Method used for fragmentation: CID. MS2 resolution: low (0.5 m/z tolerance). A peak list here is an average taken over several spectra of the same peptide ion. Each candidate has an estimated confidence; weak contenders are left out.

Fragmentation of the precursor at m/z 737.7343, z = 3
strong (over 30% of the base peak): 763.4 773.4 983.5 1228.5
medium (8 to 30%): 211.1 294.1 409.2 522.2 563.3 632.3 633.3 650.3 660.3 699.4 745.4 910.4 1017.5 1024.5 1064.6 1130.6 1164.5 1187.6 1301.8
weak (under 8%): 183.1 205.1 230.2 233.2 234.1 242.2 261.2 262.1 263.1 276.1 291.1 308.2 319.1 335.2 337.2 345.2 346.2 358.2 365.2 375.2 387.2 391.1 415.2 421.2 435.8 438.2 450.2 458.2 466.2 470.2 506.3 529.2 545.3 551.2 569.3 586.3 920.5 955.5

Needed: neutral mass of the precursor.
2210.181 Da, the result of (m/z minus 1.00728) times 3.

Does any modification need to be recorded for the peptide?
Yes. Modification entry: oxidation on M19.

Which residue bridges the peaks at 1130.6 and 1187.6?
The distance between the peaks is 57.0, which fits the residue mass of glycine (G), 57.0.

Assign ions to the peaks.
y2: 294.1
y3: 409.2
y4: 522.2
y5: 650.3
y6: 763.4
y7: 910.4
y8: 1024.5
y10: 1228.5
b2: 211.1
b4: 365.2
b6: 563.3
b7: 660.3
b8: 773.4
b8^2: 387.2
b9^2: 435.8
b10: 983.5
b11: 1130.6
b12: 1187.6
b13: 1301.8
y3-H2O: 391.1
y9-NH3: 1064.6
b6-H2O: 545.3
a2: 183.1
y5-H2O or a7: 632.3
a8 or y6-H2O: 745.4

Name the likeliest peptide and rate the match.
LPPGPTPLPIFGNFLQIDM(+15.99)K
Match probability: 0.99